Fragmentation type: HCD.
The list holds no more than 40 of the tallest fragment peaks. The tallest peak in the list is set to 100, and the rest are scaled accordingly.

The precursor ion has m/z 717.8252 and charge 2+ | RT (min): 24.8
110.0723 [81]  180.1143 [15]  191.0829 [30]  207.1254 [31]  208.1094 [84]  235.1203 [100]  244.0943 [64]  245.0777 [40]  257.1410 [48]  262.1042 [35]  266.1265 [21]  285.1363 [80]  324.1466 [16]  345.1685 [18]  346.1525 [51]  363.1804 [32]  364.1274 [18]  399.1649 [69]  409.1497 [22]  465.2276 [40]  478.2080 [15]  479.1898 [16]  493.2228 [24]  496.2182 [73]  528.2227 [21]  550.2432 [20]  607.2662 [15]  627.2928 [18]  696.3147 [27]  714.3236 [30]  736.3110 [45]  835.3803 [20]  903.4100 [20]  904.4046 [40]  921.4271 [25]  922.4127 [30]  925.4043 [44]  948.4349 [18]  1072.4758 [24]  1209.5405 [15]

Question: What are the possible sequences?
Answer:
1. QPHFGGEVSPHQD (99%)

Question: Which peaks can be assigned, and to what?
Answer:
ion	m/z
immonium H	110.0723
internal PH-CO	207.1254
b2-H2O	208.1094
internal PH	235.1203
y2-H2O	244.0943
y2-NH3	245.0777
internal HF-CO	257.1410
y2	262.1042
internal HQ	266.1265
internal HF	285.1363
b3-H2O	345.1685
b3-NH3	346.1525
b3	363.1804
y3	399.1649
y4-H2O	478.2080
y4-NH3	479.1898
b4-NH3	493.2228
y4	496.2182
y10-NH3++	528.2227
b5-NH3	550.2432
b6-NH3	607.2662
b7-NH3	736.3110
b8-NH3	835.3803
b9-H2O	921.4271
b9-NH3	922.4127
y9	925.4043
y10	1072.4758
y11	1209.5405

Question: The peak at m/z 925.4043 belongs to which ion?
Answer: m/z 925.4043 is y9: the last 9 residues (GGEVSPHQD), charge 1+.

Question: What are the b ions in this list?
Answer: b3.

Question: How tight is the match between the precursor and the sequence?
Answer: The calculated m/z comes out at 717.8235, for an error of +2.4 ppm.